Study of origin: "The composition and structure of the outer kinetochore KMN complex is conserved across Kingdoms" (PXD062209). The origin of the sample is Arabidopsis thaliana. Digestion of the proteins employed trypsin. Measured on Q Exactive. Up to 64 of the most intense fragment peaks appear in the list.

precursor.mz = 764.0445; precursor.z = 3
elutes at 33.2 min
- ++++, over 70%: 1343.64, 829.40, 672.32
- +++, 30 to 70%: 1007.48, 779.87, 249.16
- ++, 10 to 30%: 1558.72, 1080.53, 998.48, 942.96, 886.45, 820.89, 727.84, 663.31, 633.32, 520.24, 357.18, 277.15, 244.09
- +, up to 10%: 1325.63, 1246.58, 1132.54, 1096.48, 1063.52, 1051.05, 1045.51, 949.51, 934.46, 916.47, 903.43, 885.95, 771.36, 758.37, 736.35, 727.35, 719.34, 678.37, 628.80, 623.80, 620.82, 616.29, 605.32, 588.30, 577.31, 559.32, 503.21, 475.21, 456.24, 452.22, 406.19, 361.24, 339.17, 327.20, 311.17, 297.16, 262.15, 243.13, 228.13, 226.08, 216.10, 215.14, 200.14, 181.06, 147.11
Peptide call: YLENIVSQPNSEHTTSELTK (almost certain, 99%)
PTMs: none
Theoretical neutral mass: 2289.1125 Da
Matched intensity: 90%
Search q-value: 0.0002
Annotation: 829.40 y15++, 672.32 y12++, 1343.64 y12, 779.87 y14++, 249.16 a2, 1007.48 y18++, 277.15 b2, 727.84 y13-NH3++, 942.96 y17++, 357.18 internal-LEN, 1558.72 y14, 998.48 y18-H2O++, 663.31 y12-H2O++, 820.89 y15-NH3++, 886.45 y16++ isotope, 244.09 internal-EN, 520.24 b4, 633.32 b5, 916.47 y8, 406.19 b3, 605.32 a5, 727.35 y13-H2O++, 885.95 y16++, 216.10 internal-SQ, 1132.54 y10, 339.17 internal-LEN-H2O, 228.13 internal-NI, 200.14 internal-NI-CO, 758.37 prec-NH3+++, 1325.63 y12-H2O, 736.35 y13++, 678.37 y6, 226.08 internal-EN-H2O, 616.29 b5-NH3, 934.46 y17-NH3++, 147.11 y1, 623.80 y11++, 327.20 internal-NIV, 361.24 y3, 503.21 b4-NH3, 243.13 internal-LE, 771.36 y14-NH3++, 1045.51 y9, 215.14 internal-LT, 456.24 internal-ENIV, 577.31 y5, 1246.58 y11